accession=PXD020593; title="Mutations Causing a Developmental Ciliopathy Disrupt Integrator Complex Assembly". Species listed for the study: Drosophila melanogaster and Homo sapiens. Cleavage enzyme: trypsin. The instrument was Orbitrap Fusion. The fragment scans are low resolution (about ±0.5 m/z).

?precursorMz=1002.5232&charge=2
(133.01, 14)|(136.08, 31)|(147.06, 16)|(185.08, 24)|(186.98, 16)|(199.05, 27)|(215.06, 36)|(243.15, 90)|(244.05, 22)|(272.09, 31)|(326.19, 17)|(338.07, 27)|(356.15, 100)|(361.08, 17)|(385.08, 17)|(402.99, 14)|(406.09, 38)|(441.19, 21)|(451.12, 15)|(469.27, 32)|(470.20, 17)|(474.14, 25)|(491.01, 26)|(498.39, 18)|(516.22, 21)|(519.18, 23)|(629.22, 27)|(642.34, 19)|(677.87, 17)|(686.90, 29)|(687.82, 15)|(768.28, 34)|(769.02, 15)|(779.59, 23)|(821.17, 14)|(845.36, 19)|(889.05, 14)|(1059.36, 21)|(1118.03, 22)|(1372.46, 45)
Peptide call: ELLIYPTDDVSEIIMPR (prob. 99%)
Mods: none | Precursor error: +1.7 ppm | Protein: Zizimin, isoform K (Ziz, M9PCG3) | Protein positions: 61-77 | Species: Drosophila melanogaster | Measured neutral mass: 2003.032 Da | Order taken from the database: E1-L2, P6-D8, D9-V10, S11-E12, I14-M15, P16-R17
Annotated peaks:
m/z 136.08: imm Y
m/z 215.06: a2
m/z 243.15: b2
m/z 272.09: y2
m/z 338.07: b3-H2O
m/z 356.15: b3
m/z 385.08: y3-H2O
m/z 441.19: a4
m/z 451.12: b4-H2O
m/z 469.27: b4
m/z 516.22: y4
m/z 629.22: y5
m/z 677.87: y12-H2O(2+)
m/z 686.90: y12(2+)
m/z 768.28: y13(2+)
m/z 845.36: y7
m/z 1059.36: y9
m/z 1372.46: y12